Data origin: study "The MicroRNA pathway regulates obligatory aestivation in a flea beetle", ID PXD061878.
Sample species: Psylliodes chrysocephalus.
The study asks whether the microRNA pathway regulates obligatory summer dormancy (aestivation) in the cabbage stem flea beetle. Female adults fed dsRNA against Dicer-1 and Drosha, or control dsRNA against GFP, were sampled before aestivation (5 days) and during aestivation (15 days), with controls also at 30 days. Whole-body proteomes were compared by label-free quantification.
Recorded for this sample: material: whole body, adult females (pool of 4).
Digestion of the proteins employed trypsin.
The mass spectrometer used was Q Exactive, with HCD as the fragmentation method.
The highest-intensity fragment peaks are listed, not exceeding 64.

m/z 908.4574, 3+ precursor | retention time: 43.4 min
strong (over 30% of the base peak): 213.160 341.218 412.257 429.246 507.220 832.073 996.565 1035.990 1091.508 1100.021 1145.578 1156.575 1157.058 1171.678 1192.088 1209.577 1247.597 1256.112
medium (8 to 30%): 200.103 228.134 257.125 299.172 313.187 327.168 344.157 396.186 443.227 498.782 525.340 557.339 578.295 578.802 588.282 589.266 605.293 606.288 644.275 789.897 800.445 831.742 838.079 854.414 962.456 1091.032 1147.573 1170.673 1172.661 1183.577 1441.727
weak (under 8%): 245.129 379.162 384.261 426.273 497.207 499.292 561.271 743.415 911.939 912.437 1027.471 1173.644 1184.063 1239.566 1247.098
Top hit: LVQAIQFTDEHGEVC(cam)PVGWKPGQK
Conf.: high
Chemical formula: C122H187N33O36S
Share of listed intensity explained: 57%
Bond coverage: 15 of 23
Source protein: thioredoxin-dependent peroxiredoxin (PSYICH_LOCUS10592, A0A9P0D3R7)
Protein's organism: Psylliodes chrysocephalus
Peaks accounted for:
429.246 y4
557.339 y5
743.415 y6
800.445 y7
996.565 y9
498.782 y9++
578.802 y10++
1441.727 y13
789.897 y14++
854.414 y15++
911.939 y16++
1035.990 y18++
1100.021 y19++
1192.088 y21++
1256.112 y22++
213.160 b2
341.218 b3
412.257 b4
525.340 b5
1145.578 b10
962.456 b17++
1027.471 y18-NH3++
1091.508 y19-NH3++
1183.577 y21-NH3++
1247.098 y22-H2O++
1247.597 y22-NH3++
384.261 a4
200.103 QA internal
228.134 VQ internal
299.172 VQA internal
313.187 QAI internal
912.437 y16++ isotope